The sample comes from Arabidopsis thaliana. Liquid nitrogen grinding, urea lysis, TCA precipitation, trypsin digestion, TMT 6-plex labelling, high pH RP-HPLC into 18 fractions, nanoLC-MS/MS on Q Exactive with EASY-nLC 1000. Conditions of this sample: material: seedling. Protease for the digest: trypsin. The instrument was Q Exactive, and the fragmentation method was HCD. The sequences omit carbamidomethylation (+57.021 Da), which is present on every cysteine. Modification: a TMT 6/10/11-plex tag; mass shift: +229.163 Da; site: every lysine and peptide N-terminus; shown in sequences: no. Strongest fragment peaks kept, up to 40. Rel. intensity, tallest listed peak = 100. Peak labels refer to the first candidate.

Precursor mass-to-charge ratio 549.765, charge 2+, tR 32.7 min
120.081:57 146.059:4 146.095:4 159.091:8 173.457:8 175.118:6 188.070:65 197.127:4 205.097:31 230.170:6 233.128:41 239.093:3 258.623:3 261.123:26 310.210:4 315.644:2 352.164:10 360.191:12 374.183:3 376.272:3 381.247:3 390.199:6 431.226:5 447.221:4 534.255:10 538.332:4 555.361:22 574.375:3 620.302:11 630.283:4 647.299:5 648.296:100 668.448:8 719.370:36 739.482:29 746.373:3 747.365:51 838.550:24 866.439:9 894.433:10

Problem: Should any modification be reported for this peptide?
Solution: Nope.

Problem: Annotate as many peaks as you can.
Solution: {"F immonium": 120.081, "W immonium": 159.091, "y1": 205.097, "cleaved tag": 230.170, "y2": 352.164, "b1": 390.199, "b2": 447.221, "b3": 534.255, "a4": 620.302, "b4-H2O": 630.283, "b4": 648.296, "a5": 719.370, "b5": 747.365, "a6": 866.439, "b6": 894.433}

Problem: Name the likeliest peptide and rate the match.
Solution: {"CGSNVFW": "99%"}

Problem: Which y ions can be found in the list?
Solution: y1 and y2.

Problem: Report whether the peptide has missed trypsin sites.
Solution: None were missed.

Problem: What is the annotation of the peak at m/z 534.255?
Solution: Peak at m/z 534.255, assigned b3: the first 3 residues (CGS), charge 1+.

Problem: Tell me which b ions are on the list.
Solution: b1, b2, b3, b4, b5 and b6.